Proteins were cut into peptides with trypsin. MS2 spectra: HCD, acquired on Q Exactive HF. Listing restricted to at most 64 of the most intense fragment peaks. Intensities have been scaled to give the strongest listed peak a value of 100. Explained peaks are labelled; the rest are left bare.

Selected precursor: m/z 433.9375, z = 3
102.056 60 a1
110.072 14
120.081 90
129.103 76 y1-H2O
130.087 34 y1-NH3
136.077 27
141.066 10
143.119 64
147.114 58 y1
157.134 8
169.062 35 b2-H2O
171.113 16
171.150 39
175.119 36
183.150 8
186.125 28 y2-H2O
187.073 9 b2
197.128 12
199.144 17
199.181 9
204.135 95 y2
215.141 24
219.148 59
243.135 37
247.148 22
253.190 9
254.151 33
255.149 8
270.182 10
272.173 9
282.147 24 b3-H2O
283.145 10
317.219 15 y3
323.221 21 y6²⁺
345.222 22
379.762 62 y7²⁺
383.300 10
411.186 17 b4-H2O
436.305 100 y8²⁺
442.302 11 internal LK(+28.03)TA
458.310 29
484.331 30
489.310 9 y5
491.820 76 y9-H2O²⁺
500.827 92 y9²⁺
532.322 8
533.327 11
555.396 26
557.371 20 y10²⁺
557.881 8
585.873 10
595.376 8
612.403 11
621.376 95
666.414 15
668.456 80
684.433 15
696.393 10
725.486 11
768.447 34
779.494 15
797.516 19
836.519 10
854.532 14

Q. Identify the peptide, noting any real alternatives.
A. EGLELLK(+28.03)TAIGK (90%)

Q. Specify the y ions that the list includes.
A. y1, y2, y3, y5, y6, y7, y8, y9 and y10.

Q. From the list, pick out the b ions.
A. b2.

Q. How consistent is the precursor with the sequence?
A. The calculated m/z equals 433.9343; accordingly, the error equals +7.5 ppm.